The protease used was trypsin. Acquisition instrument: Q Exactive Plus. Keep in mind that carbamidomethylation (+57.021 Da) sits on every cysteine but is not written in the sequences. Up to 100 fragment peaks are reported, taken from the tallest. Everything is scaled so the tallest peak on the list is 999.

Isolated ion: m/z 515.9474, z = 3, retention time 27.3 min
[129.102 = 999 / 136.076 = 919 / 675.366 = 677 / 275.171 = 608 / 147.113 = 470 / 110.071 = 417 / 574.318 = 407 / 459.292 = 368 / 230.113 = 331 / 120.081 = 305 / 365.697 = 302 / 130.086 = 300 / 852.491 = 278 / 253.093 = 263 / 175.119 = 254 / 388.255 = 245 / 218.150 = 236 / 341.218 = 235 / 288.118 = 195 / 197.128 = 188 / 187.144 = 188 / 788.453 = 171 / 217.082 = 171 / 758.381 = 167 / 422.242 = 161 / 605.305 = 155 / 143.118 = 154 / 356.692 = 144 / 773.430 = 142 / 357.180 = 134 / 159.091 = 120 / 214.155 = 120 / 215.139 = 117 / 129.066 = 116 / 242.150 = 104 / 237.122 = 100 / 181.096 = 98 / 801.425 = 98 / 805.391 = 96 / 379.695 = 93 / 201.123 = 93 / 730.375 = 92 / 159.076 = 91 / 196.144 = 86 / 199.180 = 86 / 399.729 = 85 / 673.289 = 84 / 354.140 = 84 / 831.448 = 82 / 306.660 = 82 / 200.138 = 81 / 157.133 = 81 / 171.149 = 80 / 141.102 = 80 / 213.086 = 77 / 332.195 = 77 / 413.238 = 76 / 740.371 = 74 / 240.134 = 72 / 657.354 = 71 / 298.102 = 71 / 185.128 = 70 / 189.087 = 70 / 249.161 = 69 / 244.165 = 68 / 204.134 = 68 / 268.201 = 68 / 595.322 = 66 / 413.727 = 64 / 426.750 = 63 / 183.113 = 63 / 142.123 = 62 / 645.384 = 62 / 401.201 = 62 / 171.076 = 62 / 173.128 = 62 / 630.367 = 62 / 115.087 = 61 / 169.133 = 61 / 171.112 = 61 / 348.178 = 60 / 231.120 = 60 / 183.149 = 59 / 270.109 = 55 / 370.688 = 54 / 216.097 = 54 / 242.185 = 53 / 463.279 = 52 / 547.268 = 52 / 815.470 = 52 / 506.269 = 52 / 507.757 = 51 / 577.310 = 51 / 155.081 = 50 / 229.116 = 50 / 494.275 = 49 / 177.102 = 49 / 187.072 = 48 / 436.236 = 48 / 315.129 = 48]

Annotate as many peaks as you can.
147.113 y1 | 218.150 y2 | 275.171 y3 | 388.255 y4 | 459.292 y5 | 574.318 y6 | 675.366 y7 | 788.453 y8 | 242.185 b2 | 494.275 b4 | 595.322 b5 | 758.381 b6 | 379.695 b6++ | 436.236 b7++ | 129.102 y1-H2O | 130.086 y1-NH3 | 200.138 y2-H2O | 201.123 y2-NH3 | 657.354 y7-H2O | 577.310 b5-H2O | 740.371 b6-H2O | 370.688 b6-H2O++ | 242.150 int(AIG) | 270.109 int(TDA-H2O) | 288.118 int(TDA) | 354.140 int(HDT) | 401.201 int(LTDA) | 110.071 immonium H | 136.076 immonium Y

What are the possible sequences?
LKHDTYLTDAIGAK, 0.99

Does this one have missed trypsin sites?
Missed cleavages: 1; C-terminal to K2.

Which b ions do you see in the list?
b2, b4, b5, b6 and b7.

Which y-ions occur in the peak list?
y1, y2, y3, y4, y5, y6, y7 and y8.

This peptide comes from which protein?
NmrA-like domain-containing protein (PTTT1_LOCUS33160, A0A8J9X8W0), residues 41 to 54.